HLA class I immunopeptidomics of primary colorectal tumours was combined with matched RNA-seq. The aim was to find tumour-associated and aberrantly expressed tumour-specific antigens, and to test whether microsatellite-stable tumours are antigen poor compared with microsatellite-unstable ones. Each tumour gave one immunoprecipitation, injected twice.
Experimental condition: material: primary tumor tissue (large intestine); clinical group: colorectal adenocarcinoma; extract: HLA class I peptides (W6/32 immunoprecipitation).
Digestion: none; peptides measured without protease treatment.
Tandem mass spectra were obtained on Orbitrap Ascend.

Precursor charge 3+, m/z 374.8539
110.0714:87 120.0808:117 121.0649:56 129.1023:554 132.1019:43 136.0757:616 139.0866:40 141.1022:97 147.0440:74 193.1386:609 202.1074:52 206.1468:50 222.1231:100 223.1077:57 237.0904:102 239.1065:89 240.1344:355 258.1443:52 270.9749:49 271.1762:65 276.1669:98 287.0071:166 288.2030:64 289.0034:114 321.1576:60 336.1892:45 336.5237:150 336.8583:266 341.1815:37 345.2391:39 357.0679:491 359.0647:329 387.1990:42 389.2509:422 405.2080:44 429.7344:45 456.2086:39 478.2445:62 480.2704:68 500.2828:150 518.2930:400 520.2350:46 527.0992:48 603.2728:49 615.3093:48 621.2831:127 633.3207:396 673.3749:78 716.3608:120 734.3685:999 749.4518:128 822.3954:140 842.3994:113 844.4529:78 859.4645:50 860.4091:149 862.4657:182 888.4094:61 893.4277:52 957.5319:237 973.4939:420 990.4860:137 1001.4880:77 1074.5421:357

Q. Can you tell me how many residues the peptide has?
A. Residues: 9.

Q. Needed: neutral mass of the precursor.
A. M = (m/z − 1.00728) × 3 = 1121.540 Da.

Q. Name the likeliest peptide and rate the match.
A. {"MEKTDETRL": "confident"}

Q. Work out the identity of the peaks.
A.
y1	132.1019
y2-NH3	271.1762
y2	288.2030
ETR internal	387.1990
y3	389.2509
y4-H2O	500.2828
y4	518.2930
y5-H2O	615.3093
y5	633.3207
y6-H2O	716.3608
y6	734.3685
y7-H2O	844.4529
y7	862.4657
y8-H2O	973.4939